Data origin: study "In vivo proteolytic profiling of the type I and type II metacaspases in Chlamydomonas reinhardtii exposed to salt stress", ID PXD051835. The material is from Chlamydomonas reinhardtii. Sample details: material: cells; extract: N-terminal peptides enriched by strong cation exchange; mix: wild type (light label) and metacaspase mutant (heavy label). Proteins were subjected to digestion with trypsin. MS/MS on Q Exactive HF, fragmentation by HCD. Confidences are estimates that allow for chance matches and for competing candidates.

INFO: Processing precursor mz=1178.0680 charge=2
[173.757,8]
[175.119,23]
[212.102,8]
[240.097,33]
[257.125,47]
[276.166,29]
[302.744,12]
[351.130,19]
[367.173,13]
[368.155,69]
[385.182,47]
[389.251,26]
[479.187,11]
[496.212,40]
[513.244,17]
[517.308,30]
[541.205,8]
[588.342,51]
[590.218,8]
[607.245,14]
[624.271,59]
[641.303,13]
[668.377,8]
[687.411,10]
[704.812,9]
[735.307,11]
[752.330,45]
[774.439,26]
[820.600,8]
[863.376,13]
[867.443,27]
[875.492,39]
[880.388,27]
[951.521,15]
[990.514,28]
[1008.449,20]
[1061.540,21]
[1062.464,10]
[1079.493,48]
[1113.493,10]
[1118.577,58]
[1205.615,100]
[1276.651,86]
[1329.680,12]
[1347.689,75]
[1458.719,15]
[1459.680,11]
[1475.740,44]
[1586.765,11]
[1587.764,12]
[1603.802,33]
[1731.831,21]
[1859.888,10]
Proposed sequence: (pyro)-QQQQQQQQAASGADTSVAQITR (almost certain)
Error: +0.2 ppm; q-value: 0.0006; From protein: Methyltransferase domain-containing protein (CHLRE_02g102100v5, A0A2K3E2E6); Protein's organism: Chlamydomonas reinhardtii; Precursor neutral mass: 2354.121 Da; Residues whose order the peaks leave open: Q1-Q2
What each peak is: 175.119 y1, 212.102 a2, 240.097 b2, 257.125 QQ internal, 276.166 y2, 351.130 b3-NH3, 368.155 b3, 385.182 QQQ internal, 389.251 y3, 479.187 b4-NH3, 496.212 b4, 513.244 QQQQ internal, 517.308 y4, 588.342 y5, 607.245 b5-NH3, 624.271 b5, 687.411 y6, 735.307 b6-NH3, 752.330 b6, 774.439 y7, 863.376 b7-NH3, 875.492 y8, 880.388 b7, 990.514 y9, 1008.449 b8, 1061.540 y10, 1062.464 b9-NH3, 1079.493 b9, 1118.577 y11, 1205.615 y12, 1276.651 y13, 1329.680 y14-H2O, 1347.689 y14, 1458.719 y15-NH3, 1475.740 y15, 1586.765 y16-NH3, 1587.764 y16-NH3 isotope, 1603.802 y16, 1731.831 y17, 1859.888 y18